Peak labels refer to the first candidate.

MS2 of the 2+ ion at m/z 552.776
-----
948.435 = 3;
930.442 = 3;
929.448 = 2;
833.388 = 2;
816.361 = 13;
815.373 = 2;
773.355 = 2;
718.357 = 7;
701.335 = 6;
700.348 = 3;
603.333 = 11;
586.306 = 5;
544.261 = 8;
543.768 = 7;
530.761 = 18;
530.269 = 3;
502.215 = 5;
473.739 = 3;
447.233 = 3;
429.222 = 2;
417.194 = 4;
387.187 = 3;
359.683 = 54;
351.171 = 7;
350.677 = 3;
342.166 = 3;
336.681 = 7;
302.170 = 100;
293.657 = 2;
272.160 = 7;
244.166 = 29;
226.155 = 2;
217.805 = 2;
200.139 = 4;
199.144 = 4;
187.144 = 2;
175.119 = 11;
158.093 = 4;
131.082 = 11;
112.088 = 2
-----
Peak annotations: 112.09 is R-NH3 immonium | 131.08 is a1 | 158.09 is y1-NH3 | 175.12 is y1 | 244.17 is a2 | 272.16 is b2 | 293.66 is y5-NH3++ | 302.17 is y5++ | 350.68 is y6-H2O++ | 351.17 is y6-NH3++ | 359.68 is y6++ | 387.19 is b3 | 417.19 is y7++ | 429.22 is internal SANR | 473.74 is y8++ | 502.22 is b4 | 543.77 is prec-H2O++ | 544.26 is prec-NH3++ | 586.31 is y5-NH3 | 603.33 is y5 | 700.35 is y6-H2O | 701.34 is y6-NH3 | 718.36 is y6 | 815.37 is y7-H2O | 816.36 is y7-NH3 | 833.39 is y7 | 929.45 is y8-NH3
Interpretation: [Carbamidomethyl]-TLDDSANRR (good, 85%); alternatively another sequence or form (speculative, 15%)
Elemental formula: C42H73N17O18
Backbone bonds with an ion: 5 of 8
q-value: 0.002
Source protein: Adenylosuccinate lyase (ADSL, P30566)
Protein's organism: Homo sapiens
Measured neutral mass: 1103.537 Da
Order taken from the database: S5-R8

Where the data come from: Organism(s): Homo sapiens. The protease used was trypsin. The spectra come from Q Exactive, and fragmentation was by HCD.